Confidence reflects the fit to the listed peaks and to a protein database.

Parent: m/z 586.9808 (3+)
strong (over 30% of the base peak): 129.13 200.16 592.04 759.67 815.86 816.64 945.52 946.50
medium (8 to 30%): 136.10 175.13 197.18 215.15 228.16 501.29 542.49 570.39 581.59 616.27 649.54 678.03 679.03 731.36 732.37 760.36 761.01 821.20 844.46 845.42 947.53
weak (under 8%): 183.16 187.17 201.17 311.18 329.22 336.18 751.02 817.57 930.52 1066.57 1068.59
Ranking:
#1 KLYGDVPFIEERHR (near certain, 99%)
PTMs: none
Chemical formula: C80H123N23O22
Calculated mass: 1757.9213 Da
Mass error: -0.4 ppm
Explained intensity: 31%
Bond coverage: 7 of 13
Source protein: CTP synthase 2 (CTPS2, Q9NRF8)
Location: 466-479
Taxon: Homo sapiens
Precursor neutral mass: 1757.921 Da
Order taken from the database: P7-H13
Ion assignments:
136.10 → Y immonium
175.13 → y1
542.49 → y8²⁺
592.04 → y9²⁺
649.54 → y10²⁺
678.03 → y11²⁺
759.67 → y12²⁺
815.86 → y13²⁺
1066.57 → y8-NH3

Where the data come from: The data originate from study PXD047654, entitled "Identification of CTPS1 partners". The material is from Homo sapiens. Conditions of this sample: strain: HEK293T; material: cells; extract: GFP-Trap immunoprecipitate, on-bead tryptic digest. Protease used: trypsin. Fragmentation: HCD; instrument: Orbitrap Fusion. Fragment masses are of low resolution, good to about 0.5 m/z.